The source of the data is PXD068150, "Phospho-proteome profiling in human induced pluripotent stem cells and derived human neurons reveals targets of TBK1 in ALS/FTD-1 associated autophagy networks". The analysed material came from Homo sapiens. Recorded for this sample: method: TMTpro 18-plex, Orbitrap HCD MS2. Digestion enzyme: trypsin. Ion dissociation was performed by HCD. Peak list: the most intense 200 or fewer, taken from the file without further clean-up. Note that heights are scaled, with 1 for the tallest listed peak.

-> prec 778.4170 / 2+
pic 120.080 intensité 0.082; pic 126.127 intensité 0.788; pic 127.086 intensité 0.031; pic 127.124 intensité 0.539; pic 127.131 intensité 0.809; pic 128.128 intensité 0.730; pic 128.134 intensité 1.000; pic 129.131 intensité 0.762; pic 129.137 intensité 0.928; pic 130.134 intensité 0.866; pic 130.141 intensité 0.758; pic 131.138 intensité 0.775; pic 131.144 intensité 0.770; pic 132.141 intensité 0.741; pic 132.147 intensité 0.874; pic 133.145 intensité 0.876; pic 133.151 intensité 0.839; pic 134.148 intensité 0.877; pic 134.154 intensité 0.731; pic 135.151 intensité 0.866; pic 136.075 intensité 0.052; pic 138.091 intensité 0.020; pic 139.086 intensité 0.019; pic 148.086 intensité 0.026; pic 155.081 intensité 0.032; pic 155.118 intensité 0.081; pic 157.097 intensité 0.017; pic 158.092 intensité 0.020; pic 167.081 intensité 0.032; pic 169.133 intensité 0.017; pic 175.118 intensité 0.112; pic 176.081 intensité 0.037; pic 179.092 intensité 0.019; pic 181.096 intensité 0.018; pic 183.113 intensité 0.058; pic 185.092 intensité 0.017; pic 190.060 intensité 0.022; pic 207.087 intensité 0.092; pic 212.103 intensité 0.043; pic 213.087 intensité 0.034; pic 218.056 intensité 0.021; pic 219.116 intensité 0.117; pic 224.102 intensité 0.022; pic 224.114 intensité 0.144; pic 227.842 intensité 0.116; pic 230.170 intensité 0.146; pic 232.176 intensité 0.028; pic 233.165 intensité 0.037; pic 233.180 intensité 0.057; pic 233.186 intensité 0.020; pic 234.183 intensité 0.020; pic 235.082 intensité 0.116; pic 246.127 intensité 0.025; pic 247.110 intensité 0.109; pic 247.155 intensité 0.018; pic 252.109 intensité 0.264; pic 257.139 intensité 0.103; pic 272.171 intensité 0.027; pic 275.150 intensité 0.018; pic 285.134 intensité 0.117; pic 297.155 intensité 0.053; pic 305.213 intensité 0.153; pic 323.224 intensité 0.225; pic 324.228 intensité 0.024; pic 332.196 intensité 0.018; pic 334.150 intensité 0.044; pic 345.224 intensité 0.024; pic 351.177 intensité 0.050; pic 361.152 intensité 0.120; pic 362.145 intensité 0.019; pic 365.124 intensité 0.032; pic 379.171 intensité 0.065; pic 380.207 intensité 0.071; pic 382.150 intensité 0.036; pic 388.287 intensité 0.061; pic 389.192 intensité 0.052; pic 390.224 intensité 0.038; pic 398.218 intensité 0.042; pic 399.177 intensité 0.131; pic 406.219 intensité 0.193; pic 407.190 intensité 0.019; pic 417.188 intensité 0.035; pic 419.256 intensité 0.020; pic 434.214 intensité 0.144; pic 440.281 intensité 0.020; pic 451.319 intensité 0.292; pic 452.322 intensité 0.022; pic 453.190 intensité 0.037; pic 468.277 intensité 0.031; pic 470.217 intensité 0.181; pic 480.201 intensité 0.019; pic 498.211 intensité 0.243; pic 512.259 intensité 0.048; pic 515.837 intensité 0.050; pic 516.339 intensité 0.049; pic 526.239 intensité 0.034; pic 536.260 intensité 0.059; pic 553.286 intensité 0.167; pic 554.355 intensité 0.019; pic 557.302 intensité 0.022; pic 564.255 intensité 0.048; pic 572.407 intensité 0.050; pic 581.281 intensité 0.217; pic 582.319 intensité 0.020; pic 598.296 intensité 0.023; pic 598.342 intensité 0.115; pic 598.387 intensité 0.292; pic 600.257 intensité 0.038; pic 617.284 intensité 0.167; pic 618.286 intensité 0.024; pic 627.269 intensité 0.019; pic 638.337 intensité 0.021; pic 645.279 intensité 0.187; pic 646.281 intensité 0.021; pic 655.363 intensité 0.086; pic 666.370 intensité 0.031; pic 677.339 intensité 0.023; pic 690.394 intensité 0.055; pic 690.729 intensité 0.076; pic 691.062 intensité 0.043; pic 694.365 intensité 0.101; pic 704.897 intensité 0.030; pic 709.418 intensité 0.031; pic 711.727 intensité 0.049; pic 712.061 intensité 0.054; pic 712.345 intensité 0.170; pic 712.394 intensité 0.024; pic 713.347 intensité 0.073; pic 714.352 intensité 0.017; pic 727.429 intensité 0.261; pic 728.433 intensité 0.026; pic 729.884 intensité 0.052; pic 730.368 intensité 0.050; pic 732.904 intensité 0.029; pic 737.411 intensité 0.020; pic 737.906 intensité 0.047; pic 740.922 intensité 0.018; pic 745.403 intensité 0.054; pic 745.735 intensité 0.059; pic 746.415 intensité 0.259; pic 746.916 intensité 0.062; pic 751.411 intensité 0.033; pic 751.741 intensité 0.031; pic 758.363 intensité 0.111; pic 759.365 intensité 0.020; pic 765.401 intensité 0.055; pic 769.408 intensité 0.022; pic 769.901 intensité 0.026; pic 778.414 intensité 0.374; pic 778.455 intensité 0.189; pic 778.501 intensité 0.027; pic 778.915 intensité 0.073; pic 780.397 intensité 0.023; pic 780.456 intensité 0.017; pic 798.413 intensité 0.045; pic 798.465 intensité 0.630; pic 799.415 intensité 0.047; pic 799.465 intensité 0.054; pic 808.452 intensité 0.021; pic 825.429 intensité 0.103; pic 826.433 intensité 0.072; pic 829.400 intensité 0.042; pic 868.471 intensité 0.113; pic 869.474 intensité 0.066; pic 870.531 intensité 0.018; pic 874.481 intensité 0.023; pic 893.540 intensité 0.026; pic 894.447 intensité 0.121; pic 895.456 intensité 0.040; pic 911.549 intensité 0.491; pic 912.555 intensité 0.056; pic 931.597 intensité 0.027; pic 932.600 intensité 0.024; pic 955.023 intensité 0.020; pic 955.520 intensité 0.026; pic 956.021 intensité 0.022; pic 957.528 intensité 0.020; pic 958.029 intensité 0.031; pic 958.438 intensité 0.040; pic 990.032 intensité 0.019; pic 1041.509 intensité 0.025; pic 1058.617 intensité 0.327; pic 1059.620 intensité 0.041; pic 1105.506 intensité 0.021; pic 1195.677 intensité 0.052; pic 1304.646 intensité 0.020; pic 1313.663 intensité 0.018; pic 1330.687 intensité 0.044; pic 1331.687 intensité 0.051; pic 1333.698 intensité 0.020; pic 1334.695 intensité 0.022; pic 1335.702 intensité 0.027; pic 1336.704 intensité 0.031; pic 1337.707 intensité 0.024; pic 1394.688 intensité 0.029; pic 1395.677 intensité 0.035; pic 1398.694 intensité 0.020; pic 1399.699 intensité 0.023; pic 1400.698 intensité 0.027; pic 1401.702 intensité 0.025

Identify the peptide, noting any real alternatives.
M(ox)VNHFIAEFK(tmtpro)
P(correct): 0.99

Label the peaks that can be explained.
Imm-F	120.080
tag reporter	126.127
tag reporter	127.124
tag reporter	127.131
tag reporter	128.128
tag reporter	128.134
tag reporter	129.131
tag reporter	129.137
tag reporter	130.134
tag reporter	130.141
tag reporter	131.138
tag reporter	131.144
tag reporter	132.141
tag reporter	132.147
tag reporter	133.145
tag reporter	133.151
tag reporter	134.148
tag reporter	134.154
tag reporter	135.151
b(2)-CH4SO	183.113
a(2)	219.116
b(2)	247.110
b(3)-CH4SO	297.155
intact tag	305.213
internal FIA	332.196
internal VNH	351.177
b(3)	361.152
internal HFI	398.218
internal NHF	399.177
b(4)-CH4SO	434.214
y(1)	451.319
y(1) isotope	452.322
a(4)	470.217
b(4)-H2O	480.201
b(4)	498.211
internal NHFI	512.259
b(5)-CH4SO	581.281
y(7)++	598.342
y(2)	598.387
a(5)	617.284
a(5) isotope	618.286
b(5)-H2O	627.269
b(5)	645.279
b(5) isotope	646.281
y(8)++	655.363
b(6)-CH4SO	694.365
y(9)++	704.897
y(3)-H2O	709.418
y(3)	727.429
y(3) isotope	728.433
a(6)	730.368
precursor-CH4SO++	746.415
precursor-CH4SO++ isotope	746.916
b(6)	758.363
b(6) isotope	759.365
b(7)-CH4SO	765.401
precursor-H2O++	769.408
precursor-NH3++	769.901
precursor++	778.414
precursor++ isotope	778.915
y(4)-H2O	780.456
y(4)	798.465
y(4) isotope	799.465
b(7)	829.400
y(5)-H2O	893.540
b(8)-CH4SO	894.447
b(8)-CH4SO isotope	895.456
y(5)	911.549
y(5) isotope	912.555
b(8)	958.438
b(9)-CH4SO	1041.509
y(6)	1058.617
y(6) isotope	1059.620
b(9)	1105.506
y(7)	1195.677

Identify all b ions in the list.
b2, b3, b4, b5, b6, b7, b8 and b9.